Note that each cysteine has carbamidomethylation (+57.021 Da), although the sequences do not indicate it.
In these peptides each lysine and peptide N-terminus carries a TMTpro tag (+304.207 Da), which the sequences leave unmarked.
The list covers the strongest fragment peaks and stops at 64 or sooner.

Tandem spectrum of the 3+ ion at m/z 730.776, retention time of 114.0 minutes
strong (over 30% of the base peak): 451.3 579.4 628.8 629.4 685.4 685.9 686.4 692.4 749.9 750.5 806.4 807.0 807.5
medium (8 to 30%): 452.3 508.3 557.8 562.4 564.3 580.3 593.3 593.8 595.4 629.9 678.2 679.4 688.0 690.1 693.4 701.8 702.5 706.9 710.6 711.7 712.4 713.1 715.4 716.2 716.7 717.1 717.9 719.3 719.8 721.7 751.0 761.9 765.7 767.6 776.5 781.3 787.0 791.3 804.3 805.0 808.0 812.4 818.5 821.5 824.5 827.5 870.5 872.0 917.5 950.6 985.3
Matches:
  MNQLPLLAAIEIQK (confidence 99%)
Monoisotopic mass: 2189.3103 Da
Explained intensity: 46%
Bonds covered: 9 of 13
Precursor neutral mass: 2189.306 Da
Residues the ladder does not order: M1-Q3, P5-L6, L7-A8
Assignments:
451.3 y1
452.3 y1 iso1
579.4 y2
580.3 y2 iso1
593.3 b8^2+
595.4 y8^2+
628.8 b9^2+
678.2 b3
685.4 b10^2+
692.4 y3
693.4 y3 iso1
749.9 b11^2+
791.3 b4
806.4 b12^2+
821.5 y4
870.5 b13^2+ or b5-H2O

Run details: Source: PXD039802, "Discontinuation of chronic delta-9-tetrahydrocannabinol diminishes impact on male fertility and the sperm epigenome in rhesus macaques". The sample was taken from Macaca mulatta. Sample conditions: run type: fraction series; material: seminal fluid; mixed conditions: pre-THC, moderate THC, heavy THC and post-discontinuation samples plus pooled reference. The sample was digested using trypsin. Tandem mass spectra were obtained on Orbitrap Fusion. Expect fragment mass errors of up to 0.5 m/z.